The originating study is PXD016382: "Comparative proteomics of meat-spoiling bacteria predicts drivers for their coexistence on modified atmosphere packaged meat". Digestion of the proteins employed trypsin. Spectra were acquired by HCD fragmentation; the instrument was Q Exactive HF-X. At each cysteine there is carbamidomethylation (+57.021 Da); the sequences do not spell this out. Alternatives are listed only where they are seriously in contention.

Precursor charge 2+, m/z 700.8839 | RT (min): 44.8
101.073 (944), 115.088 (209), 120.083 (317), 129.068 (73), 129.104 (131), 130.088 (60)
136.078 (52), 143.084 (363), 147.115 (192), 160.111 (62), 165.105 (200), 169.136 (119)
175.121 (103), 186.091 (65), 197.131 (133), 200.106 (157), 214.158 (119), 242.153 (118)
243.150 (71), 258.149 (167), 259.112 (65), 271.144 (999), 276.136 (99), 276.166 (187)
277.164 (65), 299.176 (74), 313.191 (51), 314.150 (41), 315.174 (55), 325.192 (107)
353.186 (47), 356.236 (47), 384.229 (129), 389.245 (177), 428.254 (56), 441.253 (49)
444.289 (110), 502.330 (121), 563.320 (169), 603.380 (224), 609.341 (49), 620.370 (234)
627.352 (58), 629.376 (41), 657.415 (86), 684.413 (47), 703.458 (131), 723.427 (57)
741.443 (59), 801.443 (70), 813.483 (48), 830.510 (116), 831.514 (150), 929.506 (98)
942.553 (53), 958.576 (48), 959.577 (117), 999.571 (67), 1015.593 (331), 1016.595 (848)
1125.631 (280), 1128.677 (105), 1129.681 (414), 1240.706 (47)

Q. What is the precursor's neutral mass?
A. Using (m/z − 1.00728) × 2, the mass is 1399.753 Da.

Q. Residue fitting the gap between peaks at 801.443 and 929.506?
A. The spacing of 128.063 matches glutamine (Q), whose residue mass is 128.059.

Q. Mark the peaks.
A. 101.073 is imm(Q); 120.083 is imm(F); 129.104 is y1-H2O; 130.088 is y1-NH3; 147.115 is y1; 259.112 is b2-NH3; 276.136 is b2; 444.289 is y4; 563.320 is y10++; 627.352 is y11++; 801.443 is y7; 929.506 is y8; 1125.631 is y10

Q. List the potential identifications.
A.
1. FQPVQVEEPSIK | secure
Probably co-isolated: AAQLGQQVTLIEK, 2+, precursor 699.91. Ions: 143.084 is b2; 271.144 is b3; 384.229 is b4; 389.245 is y3; 441.253 is b5; 502.330 is y4; 603.380 is y5; 830.510 is y7; 958.576 is y8; 1015.593 is y9; 1128.677 is y10